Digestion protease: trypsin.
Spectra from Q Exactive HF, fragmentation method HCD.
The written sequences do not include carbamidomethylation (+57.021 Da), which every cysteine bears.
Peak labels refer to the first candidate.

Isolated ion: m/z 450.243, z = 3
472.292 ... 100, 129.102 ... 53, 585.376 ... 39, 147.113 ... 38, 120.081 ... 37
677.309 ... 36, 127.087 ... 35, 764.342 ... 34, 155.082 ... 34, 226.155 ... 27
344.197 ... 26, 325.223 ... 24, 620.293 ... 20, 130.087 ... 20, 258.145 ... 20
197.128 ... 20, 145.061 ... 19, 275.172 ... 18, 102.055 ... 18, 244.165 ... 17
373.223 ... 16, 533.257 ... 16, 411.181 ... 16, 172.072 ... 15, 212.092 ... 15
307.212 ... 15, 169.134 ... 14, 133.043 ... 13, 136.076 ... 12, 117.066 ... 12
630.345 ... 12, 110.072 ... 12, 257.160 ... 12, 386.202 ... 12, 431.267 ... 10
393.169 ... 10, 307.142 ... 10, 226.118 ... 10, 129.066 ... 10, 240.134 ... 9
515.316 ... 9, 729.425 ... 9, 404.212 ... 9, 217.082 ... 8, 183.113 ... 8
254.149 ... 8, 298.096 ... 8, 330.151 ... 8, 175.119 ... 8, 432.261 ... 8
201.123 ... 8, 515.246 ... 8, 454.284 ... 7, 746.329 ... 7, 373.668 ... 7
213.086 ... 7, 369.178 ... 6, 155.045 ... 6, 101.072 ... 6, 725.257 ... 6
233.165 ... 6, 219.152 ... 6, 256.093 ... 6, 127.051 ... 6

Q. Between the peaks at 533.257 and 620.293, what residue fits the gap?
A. gap=87.036; residue=serine (S); residue mass=87.032

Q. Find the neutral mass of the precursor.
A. By the relation M = (m/z − 1.00728) × 3, M is 1347.707 Da.

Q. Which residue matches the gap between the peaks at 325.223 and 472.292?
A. It works out to 147.069, which fits phenylalanine (F) (residue mass 147.068).

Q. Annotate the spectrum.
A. 147.113 (y_1) | 275.172 (y_2) | 404.212 (y_3) | 533.257 (y_4) | 620.293 (y_5) | 677.309 (y_6) | 764.342 (y_7) | 226.155 (b_2) | 325.223 (b_3) | 472.292 (b_4) | 585.376 (b_5) | 729.425 (b_7) | 129.102 (y_1-H2O) | 130.087 (y_1-NH3) | 257.160 (y_2-H2O) | 258.145 (y_2-NH3) | 386.202 (y_3-H2O) | 515.246 (y_4-H2O) | 330.151 (y_6-H2O^2+) | 746.329 (y_7-H2O) | 373.668 (y_7-H2O^2+) | 307.212 (b_3-H2O) | 454.284 (b_4-H2O) | 117.066 (internal SG-CO) | 127.051 (internal SG-H2O) | 145.061 (internal SG) | 169.134 (internal PV-CO) | 183.113 (internal IS-H2O) | 197.128 (internal PV) | 201.123 (internal IS) | 217.082 (internal SE) | 344.197 (internal PVF) | 101.072 (immonium Q) | 102.055 (immonium E) | 120.081 (immonium F)

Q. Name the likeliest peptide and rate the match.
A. KPVFISGSEEQK (near certain)

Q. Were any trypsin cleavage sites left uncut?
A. No missed cleavages.

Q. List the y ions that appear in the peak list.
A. y1, y2, y3, y4, y5, y6 and y7.

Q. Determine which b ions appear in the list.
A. b2, b3, b4, b5 and b7.